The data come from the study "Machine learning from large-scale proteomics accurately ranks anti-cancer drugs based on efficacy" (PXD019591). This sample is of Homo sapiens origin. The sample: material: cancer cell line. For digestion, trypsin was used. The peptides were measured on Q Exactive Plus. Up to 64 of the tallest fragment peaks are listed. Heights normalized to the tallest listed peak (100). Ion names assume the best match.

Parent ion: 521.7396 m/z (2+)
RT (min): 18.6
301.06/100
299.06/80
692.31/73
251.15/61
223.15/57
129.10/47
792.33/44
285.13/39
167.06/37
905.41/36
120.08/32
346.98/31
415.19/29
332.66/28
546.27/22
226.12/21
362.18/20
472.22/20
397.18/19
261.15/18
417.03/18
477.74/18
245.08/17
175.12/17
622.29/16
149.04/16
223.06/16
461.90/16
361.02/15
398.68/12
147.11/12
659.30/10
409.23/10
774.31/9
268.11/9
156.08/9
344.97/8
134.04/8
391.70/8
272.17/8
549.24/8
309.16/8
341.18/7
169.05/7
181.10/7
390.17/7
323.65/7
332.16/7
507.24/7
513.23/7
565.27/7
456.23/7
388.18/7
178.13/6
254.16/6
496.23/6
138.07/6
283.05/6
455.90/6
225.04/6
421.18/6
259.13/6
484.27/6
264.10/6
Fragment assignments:
- 147.11: y(1)+
- 261.15: y(2)+
- 421.18: y(3)+
- 549.24: y(5)+
- 792.33: y(7)+
- 905.41: y(8)+
- 251.15: b(2)+
- 565.27: b(5)+
- 622.29: b(6)+
- 129.10: y(1)-H2O+
- 774.31: y(7)-H2O+
- 362.18: b(3)-H2O+
- 223.15: a(2)+
- 513.23: precursor-NH3++
Leading candidate: HLENAGC[Carbamidomethyl]NK
Chance of being right: 99%
Mods: carbamidomethylation on C7
Formula: C41H67N15O15S
Calculated monoisotopic mass: 1041.4662 Da
Precursor error: -1.5 ppm
Matched intensity: 28%
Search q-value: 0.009
Measured neutral mass: 1041.465 Da